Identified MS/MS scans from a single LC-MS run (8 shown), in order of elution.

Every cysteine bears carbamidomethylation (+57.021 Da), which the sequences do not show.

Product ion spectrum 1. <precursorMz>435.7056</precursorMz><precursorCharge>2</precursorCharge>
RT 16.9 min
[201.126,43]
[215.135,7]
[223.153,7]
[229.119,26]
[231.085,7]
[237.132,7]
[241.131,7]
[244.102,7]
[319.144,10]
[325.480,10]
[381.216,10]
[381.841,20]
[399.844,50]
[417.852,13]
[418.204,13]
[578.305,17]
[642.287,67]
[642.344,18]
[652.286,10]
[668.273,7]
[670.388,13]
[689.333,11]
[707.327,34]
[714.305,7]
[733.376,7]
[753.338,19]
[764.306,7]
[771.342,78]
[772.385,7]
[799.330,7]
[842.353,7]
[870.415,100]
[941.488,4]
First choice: VENM(ox)SFK
Confidence: high, 85%
Molecular formula: C37H59N9O13S; Precursor mass error: +1.5 ppm; Cleavages seen: 3 of 6; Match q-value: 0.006; Measured neutral mass: 869.397 Da
Matched peaks:
201.126: a(2)
229.119: b(2)
381.216: y(3)
642.287: y(5)
753.338: y(6)-H2O
771.342: y(6)

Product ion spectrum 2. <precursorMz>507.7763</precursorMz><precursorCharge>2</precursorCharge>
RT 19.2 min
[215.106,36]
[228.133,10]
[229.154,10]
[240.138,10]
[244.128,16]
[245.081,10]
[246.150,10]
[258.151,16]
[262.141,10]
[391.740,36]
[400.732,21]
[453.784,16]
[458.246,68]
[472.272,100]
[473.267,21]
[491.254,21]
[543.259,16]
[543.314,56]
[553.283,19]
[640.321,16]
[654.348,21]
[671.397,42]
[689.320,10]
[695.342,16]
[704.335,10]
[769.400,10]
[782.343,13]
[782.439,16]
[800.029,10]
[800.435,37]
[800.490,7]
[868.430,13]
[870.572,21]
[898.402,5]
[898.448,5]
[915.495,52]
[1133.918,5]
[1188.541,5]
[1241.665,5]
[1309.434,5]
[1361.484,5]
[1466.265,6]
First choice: VDEKAPLDK
Confidence: very high, 99%
Molecular formula: C44H75N11O16; Precursor mass error: -1.3 ppm; Cleavages seen: 8 of 8; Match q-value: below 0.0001; Measured neutral mass: 1013.538 Da
Matched peaks:
215.106: b(2)
228.133: y(4)-NH3 2+
244.128: y(2)-H2O
262.141: y(2)
400.732: y(7) 2+
458.246: y(8) 2+
472.272: y(4)
543.314: y(5)
640.321: b(6)
671.397: y(6)
782.439: y(7)-H2O
868.430: b(8)
898.448: y(8)-NH3
915.495: y(8)

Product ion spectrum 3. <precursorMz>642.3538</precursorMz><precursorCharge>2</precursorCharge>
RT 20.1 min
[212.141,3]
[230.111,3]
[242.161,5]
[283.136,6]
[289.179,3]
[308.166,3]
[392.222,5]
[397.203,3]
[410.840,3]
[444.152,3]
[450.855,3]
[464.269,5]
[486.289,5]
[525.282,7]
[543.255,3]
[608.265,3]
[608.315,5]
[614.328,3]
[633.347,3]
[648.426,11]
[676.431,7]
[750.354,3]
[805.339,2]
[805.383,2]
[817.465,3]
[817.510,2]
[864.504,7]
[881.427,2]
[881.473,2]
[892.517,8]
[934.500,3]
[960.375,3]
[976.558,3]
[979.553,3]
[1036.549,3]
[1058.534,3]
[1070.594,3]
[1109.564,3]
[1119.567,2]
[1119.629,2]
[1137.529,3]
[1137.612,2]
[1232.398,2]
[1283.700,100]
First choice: RGHLLVSESGTK
Confidence: high, 90%
Molecular formula: C54H94N18O18; Precursor mass error: -4.9 ppm; Cleavages seen: 7 of 11; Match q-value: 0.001; Measured neutral mass: 1282.693 Da
Matched peaks:
392.222: y(4)
464.269: b(4)
633.347: p-H2O 2+
676.431: b(6)
892.517: b(8)
979.553: b(9)
1036.549: b(10)
1070.594: y(10)
1137.612: b(11)

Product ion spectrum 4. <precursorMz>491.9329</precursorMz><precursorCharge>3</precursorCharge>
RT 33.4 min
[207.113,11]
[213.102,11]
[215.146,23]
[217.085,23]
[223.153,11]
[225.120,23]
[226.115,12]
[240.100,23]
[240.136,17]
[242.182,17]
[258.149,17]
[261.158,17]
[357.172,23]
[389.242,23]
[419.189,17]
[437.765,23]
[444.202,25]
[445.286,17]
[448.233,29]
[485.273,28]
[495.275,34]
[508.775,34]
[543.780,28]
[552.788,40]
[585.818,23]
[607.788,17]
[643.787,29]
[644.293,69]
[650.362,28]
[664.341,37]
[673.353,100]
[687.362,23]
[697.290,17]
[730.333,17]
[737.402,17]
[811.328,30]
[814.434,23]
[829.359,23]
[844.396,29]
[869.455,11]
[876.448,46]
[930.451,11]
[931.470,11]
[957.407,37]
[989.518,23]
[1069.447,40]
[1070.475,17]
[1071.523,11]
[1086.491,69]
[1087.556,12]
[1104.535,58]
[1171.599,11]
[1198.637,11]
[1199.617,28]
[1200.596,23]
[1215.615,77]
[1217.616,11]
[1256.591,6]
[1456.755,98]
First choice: KLQDLTDRDLEK
Confidence: very high, 99%
Molecular formula: C62H108N18O23; Precursor mass error: -4.5 ppm; Cleavages seen: 9 of 11; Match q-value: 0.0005; Measured neutral mass: 1472.777 Da
Matched peaks:
242.182: b(2)
258.149: y(2)-H2O
389.242: y(3)
485.273: b(4)
495.275: y(8) 2+
543.780: y(9)-H2O 2+
552.788: y(9) 2+
664.341: b(11) 2+
673.353: y(11) 2+
737.402: p 2+
814.434: b(7)
876.448: y(7)
989.518: y(8)
1104.535: y(9)
1198.637: b(10)

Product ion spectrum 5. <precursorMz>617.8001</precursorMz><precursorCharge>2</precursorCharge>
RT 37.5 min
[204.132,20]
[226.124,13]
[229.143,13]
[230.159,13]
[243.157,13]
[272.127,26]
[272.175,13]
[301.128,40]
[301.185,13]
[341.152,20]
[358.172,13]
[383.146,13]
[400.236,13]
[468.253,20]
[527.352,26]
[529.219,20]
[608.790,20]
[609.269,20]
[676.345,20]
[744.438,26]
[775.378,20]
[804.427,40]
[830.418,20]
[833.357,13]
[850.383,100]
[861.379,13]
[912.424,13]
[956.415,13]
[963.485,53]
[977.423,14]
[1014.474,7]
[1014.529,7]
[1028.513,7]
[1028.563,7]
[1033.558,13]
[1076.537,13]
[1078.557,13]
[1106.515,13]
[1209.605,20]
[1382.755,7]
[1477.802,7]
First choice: GDVLNMHYTGK
Confidence: high, 90%
Molecular formula: C53H83N15O17S; Precursor mass error: +3.6 ppm; Cleavages seen: 4 of 10; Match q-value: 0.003; Measured neutral mass: 1233.586 Da
Matched peaks:
204.132: y(2)
272.127: b(3)
468.253: y(4)
608.790: p-H2O 2+
833.357: y(7)-NH3
850.383: y(7)
912.424: b(8)-H2O
963.485: y(8)

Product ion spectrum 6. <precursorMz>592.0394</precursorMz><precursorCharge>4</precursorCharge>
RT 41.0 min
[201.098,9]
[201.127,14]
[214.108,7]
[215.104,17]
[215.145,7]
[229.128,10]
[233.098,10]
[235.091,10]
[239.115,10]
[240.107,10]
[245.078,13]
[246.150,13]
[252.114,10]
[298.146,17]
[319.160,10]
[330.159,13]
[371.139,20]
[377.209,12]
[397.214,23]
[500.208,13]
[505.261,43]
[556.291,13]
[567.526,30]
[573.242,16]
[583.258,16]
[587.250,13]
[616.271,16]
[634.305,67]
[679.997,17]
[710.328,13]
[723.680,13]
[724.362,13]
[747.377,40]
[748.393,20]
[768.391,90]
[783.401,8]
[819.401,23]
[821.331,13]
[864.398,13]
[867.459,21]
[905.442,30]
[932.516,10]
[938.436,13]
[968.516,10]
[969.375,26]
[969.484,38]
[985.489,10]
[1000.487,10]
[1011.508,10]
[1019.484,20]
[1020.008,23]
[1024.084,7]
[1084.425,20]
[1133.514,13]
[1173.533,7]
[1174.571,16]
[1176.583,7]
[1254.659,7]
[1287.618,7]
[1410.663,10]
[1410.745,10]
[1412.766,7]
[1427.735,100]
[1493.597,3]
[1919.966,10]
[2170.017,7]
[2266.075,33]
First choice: VPMTQDEHPRPQTTLEQMAR
Confidence: high, 90%
Molecular formula: C98H161N31O33S2; Precursor mass error: -1.2 ppm; Cleavages seen: 8 of 19; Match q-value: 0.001; Measured neutral mass: 2364.128 Da
Matched peaks:
229.128: y(2)-NH3
505.261: y(4)
634.305: y(5)
679.997: y(17) 3+
723.680: y(18) 3+
747.377: y(6)
1019.484: y(17) 2+
1173.533: b(10)-H2O
1174.571: y(10)
1427.735: y(12)
2266.075: y(19)

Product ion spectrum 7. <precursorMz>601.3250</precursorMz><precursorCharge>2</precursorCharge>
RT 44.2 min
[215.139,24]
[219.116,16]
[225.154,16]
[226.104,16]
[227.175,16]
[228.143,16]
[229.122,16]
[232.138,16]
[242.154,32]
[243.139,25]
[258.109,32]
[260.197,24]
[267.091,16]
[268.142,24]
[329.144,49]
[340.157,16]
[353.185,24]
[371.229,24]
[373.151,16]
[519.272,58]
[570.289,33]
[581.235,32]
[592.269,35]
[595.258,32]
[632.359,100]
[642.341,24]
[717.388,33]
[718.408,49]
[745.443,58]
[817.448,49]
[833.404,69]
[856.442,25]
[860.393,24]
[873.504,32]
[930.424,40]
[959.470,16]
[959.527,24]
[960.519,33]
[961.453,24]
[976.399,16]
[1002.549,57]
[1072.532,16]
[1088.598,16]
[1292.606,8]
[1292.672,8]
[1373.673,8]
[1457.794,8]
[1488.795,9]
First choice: GAAEQLIGSEVK
Confidence: high, 90%
Molecular formula: C51H88N14O19; Precursor mass error: +0.4 ppm; Cleavages seen: 5 of 11; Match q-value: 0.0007; Measured neutral mass: 1200.635 Da
Matched peaks:
329.144: b(4)
371.229: internal LIGS
519.272: y(5)
570.289: b(6)
632.359: y(6)
745.443: y(7)
873.504: y(8)
1002.549: y(9)

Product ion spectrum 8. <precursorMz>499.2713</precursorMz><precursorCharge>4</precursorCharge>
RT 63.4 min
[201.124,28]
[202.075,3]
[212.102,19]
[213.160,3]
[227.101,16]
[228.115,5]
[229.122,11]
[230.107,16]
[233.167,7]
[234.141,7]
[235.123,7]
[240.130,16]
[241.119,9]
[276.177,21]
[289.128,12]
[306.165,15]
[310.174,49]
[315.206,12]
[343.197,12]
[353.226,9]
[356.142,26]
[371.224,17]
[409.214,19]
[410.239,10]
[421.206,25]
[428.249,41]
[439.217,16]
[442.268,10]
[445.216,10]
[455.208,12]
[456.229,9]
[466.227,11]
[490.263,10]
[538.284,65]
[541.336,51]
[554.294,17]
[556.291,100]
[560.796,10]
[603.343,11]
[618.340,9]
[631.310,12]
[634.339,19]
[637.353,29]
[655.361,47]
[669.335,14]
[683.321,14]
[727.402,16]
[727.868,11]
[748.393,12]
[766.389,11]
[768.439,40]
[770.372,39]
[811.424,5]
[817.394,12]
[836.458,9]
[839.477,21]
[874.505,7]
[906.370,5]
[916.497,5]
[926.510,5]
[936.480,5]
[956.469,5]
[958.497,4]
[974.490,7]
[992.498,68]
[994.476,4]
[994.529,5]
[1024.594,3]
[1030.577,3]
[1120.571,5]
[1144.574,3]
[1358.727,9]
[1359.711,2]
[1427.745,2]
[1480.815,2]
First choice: KEIGLWFKPEEVVEYK
Confidence: very high, 99%
Molecular formula: C96H144N20O26; Precursor mass error: +0.0 ppm; Cleavages seen: 11 of 15; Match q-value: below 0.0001; Taxon: Oncorhynchus mykiss; Measured neutral mass: 1993.056 Da
Matched peaks:
240.130: b(2)-H2O
241.119: b(2)-NH3
310.174: y(2)
356.142: internal PEE
371.224: b(3)
410.239: b(4)-H2O
421.206: y(3)-H2O
428.249: b(4)
439.217: y(3)
538.284: y(4)
541.336: b(5)
560.796: y(9) 2+
634.339: y(10) 2+
637.353: y(5)
683.321: internal PEEVVE
727.402: b(6)
748.393: y(6)-H2O
766.389: y(6)
974.490: y(8)-H2O
992.498: y(8)
1120.571: y(9)

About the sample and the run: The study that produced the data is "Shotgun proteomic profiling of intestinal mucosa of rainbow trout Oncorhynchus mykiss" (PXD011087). Sample: Oncorhynchus mykiss. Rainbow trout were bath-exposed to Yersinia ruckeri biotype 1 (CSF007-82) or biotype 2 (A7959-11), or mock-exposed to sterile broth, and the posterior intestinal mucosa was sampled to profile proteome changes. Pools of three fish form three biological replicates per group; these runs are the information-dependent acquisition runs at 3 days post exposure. Conditions of this sample: material: posterior intestinal mucosa; treatment: Yersinia ruckeri biotype 2 (A7959-11) bath exposure; time: 3 days post exposure; extract: FASP tryptic digest. The proteins underwent trypsin digestion. Instrument for these spectra: TripleTOF 5600.